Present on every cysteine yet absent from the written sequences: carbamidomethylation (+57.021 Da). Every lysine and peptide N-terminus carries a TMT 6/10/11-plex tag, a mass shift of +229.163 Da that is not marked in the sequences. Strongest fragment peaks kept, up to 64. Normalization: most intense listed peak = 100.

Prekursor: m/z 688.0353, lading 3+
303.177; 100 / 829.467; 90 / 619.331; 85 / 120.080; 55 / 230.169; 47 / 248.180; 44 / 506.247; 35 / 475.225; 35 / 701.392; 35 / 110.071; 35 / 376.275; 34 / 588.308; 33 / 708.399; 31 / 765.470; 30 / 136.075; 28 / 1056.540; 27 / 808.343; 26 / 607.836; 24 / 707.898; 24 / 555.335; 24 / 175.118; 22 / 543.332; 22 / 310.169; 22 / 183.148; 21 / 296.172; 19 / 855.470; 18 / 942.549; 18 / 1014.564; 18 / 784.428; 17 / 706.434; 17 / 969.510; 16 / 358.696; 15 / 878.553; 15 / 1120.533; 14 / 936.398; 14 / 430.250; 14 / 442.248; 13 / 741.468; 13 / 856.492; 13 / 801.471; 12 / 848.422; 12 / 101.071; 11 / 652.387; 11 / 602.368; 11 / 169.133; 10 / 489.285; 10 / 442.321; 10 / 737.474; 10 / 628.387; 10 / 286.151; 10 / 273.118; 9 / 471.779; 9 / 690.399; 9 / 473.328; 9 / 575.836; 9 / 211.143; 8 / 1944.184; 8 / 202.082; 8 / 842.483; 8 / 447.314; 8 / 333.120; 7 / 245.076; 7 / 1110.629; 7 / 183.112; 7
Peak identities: Imm-Q (101.071); y1 (175.118); tag ion (230.169); int(SNA) (273.118); y2-NH3 (286.151); y2 (303.177); int(NAM(+15.99)) (333.120); b2-CH4SO (442.248); y4 (475.225); b2 (506.247); b3-CH4SO (555.335); y5 (588.308); b3 (619.331); b4-CH4SO (652.387); y6 (701.392); b5-CH4SO (765.470); y7-CH4SO (784.428); a5 (801.471); b5 (829.467); y7 (848.422); y8-CH4SO (855.470); b6-CH4SO (878.553); b6 (942.549); y9-CH4SO (969.510); y10-CH4SO (1056.540); y10 (1120.533)
Top candidate: M(+15.99)ELPIISNAM(+15.99)LIGDQR, 0.99
Modified residues: oxidation on M1 and oxidation on M10
Formula: C85[13C]4H153N22[15N]O28S2
Calculated monoisotopic mass: 2061.0801 Da
Precursor error: +1.9 ppm
Intensity explained: 54%
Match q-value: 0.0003
From protein: Long-chain-fatty-acid--CoA ligase ACSBG1 (ACSBG1, A0ABI7Z3X1)
Position in protein: 657-672

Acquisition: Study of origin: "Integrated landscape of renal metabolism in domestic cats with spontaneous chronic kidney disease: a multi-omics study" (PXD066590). Taxon: Felis catus. Sample conditions: material: kidney cortex. Proteins were digested with trypsin. Acquisition was done on Orbitrap Fusion Lumos.